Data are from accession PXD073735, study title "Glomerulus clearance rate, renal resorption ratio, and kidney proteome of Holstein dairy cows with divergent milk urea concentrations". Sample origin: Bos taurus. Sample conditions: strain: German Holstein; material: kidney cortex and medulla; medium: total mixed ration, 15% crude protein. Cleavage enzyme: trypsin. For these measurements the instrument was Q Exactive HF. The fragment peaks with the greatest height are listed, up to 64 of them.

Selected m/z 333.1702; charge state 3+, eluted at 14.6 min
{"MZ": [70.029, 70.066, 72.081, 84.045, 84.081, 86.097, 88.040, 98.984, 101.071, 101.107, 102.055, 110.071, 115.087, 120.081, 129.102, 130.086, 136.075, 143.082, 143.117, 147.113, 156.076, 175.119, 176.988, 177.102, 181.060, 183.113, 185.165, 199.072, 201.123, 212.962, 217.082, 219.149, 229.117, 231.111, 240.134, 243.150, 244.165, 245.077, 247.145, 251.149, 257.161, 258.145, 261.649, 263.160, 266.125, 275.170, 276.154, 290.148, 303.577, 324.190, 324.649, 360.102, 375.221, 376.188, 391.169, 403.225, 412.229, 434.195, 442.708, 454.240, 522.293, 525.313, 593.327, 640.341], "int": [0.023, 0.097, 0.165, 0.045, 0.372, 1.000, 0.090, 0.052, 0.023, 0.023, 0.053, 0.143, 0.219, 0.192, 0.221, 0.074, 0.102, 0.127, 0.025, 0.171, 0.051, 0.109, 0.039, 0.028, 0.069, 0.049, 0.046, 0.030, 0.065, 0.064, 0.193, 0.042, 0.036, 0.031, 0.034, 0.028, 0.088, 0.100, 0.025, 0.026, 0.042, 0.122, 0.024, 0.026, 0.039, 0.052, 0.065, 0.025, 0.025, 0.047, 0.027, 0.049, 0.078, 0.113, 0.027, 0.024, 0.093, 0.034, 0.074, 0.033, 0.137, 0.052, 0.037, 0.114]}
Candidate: LDEDLHQK, probability 99%
Modified residues: none | Elemental formula: C42H68N12O16 | Theoretical neutral mass: 996.4876 Da | Matched intensity: 54% | Bonds covered: 7 of 7 | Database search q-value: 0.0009 | Protein: Phenazine biosynthesis-like domain-containing protein (PBLD, Q2HJF4) | Location: 30-37 | Protein's organism: Bos taurus
Assigned peaks:
ion	m/z
y1	147.113
y2	275.170
y3	412.229
y4	525.313
y4++	263.160
y5	640.341
y7++	442.708
b2	229.117
y1-H2O	129.102
y1-NH3	130.086
y2-H2O	257.161
y2-NH3	258.145
y6-H2O++	376.188
y7-NH3++	434.195
a2	201.123
int. DED	360.102
imm(E-H2O)	84.045
imm(K-NH3)	84.081
imm(L/I)	86.097
imm(D)	88.040
imm(Q)	101.071
imm(K)	101.107
imm(E)	102.055
imm(H)	110.071